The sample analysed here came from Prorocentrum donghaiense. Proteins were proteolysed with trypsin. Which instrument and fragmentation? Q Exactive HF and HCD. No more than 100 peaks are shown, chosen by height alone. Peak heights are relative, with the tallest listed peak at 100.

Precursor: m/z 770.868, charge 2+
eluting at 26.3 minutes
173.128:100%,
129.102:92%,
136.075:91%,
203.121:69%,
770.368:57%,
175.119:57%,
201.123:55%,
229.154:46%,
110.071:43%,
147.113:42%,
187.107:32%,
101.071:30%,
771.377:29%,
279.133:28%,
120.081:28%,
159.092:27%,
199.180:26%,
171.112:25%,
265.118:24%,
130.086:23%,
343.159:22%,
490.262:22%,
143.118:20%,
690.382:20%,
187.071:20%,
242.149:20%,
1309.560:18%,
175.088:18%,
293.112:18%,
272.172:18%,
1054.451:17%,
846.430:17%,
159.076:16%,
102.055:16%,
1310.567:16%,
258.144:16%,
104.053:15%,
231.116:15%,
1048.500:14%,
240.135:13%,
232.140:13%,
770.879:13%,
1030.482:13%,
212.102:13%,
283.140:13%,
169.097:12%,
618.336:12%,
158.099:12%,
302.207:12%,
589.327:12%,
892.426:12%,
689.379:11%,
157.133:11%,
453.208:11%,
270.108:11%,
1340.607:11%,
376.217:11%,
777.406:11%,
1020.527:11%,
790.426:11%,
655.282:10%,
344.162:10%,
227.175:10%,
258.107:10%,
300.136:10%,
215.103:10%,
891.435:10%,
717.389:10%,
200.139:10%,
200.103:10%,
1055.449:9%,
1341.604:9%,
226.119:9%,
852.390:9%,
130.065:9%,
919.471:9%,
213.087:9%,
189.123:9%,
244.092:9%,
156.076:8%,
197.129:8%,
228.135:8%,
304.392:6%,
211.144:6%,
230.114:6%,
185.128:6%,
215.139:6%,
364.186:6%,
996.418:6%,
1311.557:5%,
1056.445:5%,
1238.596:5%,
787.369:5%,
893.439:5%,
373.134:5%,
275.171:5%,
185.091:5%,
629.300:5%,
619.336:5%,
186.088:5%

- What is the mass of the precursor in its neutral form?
  1539.721 Da = 2 × (m/z − 1.00728).

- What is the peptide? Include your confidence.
  TVYEW[+15.9949]EQVNTQK
How sure: 0.90

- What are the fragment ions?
  * 173.13 = a2
* 129.10 = y1-H2O
* 136.08 = Imm-Y
* 201.12 = b2
* 147.11 = y1
* 101.07 = Imm-Q
* 159.09 = Imm-W
* 130.09 = y1-NH3
* 490.26 = y4
* 846.43 = y7
* 102.06 = Imm-E
* 258.14 = y2-NH3
* 1048.50 = y8
* 1030.48 = y8-H2O
* 589.33 = y5
* 1340.61 = y10
* 376.22 = y3
* 717.39 = y6
* 1341.60 = y10 isotope
* 364.19 = b3
* 275.17 = y2

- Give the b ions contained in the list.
  b2 and b3.

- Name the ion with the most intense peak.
  The signal at m/z 173.128 is annotated a2: the first 2 residues (TV), charge 1+, minus CO.